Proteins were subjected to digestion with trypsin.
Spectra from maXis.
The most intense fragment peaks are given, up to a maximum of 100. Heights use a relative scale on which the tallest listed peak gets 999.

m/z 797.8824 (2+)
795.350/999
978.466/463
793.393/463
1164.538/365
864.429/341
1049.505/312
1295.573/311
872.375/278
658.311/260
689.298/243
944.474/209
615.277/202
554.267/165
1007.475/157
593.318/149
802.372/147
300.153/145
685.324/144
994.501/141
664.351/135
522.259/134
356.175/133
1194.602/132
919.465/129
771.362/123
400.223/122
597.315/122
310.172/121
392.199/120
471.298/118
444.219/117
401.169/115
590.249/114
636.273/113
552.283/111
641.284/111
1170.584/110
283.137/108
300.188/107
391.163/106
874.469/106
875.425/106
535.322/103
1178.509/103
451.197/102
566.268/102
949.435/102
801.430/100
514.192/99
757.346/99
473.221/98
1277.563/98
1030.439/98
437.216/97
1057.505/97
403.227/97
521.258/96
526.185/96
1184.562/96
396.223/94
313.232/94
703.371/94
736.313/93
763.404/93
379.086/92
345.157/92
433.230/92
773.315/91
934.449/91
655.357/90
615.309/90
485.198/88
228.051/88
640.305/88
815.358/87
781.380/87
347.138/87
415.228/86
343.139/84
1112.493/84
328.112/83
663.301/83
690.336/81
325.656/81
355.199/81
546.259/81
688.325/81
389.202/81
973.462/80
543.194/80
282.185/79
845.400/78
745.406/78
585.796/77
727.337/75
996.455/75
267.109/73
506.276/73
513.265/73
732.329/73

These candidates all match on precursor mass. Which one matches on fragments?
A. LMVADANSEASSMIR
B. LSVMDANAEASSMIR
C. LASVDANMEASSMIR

Candidate B. b and y ions matched to peaks: 5 for A, 12 for B and 5 for C.

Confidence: 0.99
Ion assignments: 506.276 y4; 593.318 y5; 664.351 y6; 793.393 y7; 864.429 y8; 978.466 y9; 1049.505 y10; 1164.538 y11; 1295.573 y12; 300.188 b3; 546.259 b5; 802.372 b8; 1277.563 y12-H2O; 689.298 y13-NH3 2+; 732.329 y14-H2O 2+; 282.185 b3-H2O